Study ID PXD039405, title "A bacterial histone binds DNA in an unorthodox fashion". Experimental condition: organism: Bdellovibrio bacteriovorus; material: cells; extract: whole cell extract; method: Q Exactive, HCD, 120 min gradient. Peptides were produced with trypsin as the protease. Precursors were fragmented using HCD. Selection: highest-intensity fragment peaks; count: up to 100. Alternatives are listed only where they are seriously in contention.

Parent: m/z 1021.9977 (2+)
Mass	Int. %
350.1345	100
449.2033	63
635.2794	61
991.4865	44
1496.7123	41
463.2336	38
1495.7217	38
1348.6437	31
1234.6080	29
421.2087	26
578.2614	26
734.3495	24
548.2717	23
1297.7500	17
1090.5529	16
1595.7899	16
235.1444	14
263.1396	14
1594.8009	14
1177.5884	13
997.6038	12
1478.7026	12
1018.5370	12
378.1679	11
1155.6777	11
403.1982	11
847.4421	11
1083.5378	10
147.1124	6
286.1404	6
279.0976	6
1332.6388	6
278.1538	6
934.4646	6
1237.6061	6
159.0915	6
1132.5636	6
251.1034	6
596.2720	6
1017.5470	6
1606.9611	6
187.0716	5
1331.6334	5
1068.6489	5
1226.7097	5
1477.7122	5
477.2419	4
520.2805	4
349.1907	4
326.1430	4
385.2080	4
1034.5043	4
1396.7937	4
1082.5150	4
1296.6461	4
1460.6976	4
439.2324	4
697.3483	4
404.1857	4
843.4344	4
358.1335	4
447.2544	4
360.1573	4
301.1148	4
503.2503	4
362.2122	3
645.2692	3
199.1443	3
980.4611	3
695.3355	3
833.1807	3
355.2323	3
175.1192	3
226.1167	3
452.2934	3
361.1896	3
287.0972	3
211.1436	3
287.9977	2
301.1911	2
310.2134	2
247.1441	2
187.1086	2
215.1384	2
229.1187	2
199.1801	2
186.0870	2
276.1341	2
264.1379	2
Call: ADYVVFNGSVGSLVGDNAMK
Probability: 99%
Other contenders: nothing close
Modifications: none
Elemental formula: C89H139N23O30S
Calculated monoisotopic mass: 2041.9779 Da
Mass error: +1.4 ppm
Intensity explained: 76%
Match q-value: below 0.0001
Precursor neutral mass: 2041.981 Da
Order not shown by the fragments: A1-D2
Annotated peaks: 147.1124 y1 | 186.0870 int(NA) | 187.0716 b2 | 187.1086 int(SV) | 199.1443 int(VV) | 235.1444 int(YV-CO) | 247.1441 int(VF) | 251.1034 int(DY-CO) | 263.1396 int(YV) | 278.1538 y2 | 279.0976 int(DY) | 287.0972 int(GDN) | 301.1148 int(DNA) | 349.1907 y3 | 350.1345 b3 | 358.1335 int(GDNA) | 361.1896 int(VFN) | 378.1679 int(DYV) | 385.2080 int(LVGD) | 421.2087 a4 | 449.2033 b4 | 463.2336 y4 | 520.2805 a5 | 548.2717 b5 | 578.2614 y5 | 635.2794 y6 | 695.3355 b6 | 734.3495 y7 | 847.4421 y8 | 934.4646 y9 | 991.4865 y10 | 1034.5043 b10-H2O | 1090.5529 y11 | 1177.5884 y12 | 1234.6080 y13 | 1331.6334 y14-NH3 | 1332.6388 y14-NH3 13C | 1348.6437 y14 | 1477.7122 y15-H2O | 1478.7026 y15-NH3 | 1495.7217 y15 | 1496.7123 y15 13C | 1594.8009 y16